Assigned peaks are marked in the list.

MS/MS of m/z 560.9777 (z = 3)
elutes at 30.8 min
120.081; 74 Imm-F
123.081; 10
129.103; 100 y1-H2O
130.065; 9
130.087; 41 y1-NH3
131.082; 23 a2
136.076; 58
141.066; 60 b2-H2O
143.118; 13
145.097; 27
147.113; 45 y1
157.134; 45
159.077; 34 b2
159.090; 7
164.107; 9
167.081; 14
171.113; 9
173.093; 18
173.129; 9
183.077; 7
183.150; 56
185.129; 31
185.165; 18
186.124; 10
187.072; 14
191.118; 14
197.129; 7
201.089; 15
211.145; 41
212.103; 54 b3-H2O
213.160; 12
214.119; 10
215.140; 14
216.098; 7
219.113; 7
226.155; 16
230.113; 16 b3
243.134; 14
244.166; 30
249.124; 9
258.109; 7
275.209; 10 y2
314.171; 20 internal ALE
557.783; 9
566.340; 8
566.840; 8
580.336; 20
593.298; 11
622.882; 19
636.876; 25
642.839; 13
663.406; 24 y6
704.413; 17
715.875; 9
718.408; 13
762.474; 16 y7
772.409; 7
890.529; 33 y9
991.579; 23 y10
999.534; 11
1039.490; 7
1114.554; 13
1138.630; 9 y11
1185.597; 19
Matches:
  GTALEAFTGAVTSSLKK (confidence 0.99)
Mods: none
Formula: C74H125N19O25
Calculated monoisotopic mass: 1679.9094 Da
Mass error: +1.1 ppm
Bonds covered: 9 of 16
Species: Nitrospira moscoviensis
Measured neutral mass: 1679.911 Da
Specificity: one end was not made by the enzyme
Order not fixed by the main ion series: G1-T2, L4-A6, G9-A10, T12-L15

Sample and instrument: Biological source: Nitrospira moscoviensis. Recorded for this sample: strain: M-1; genome: NZ_CP011801.1; material: cells; medium: NOB mineral salts medium with nitrite; setting: membrane bioreactor, steady state; extract: membrane protein fraction (DDM solubilised). The digesting enzyme was trypsin. The peptides were measured on Q Exactive.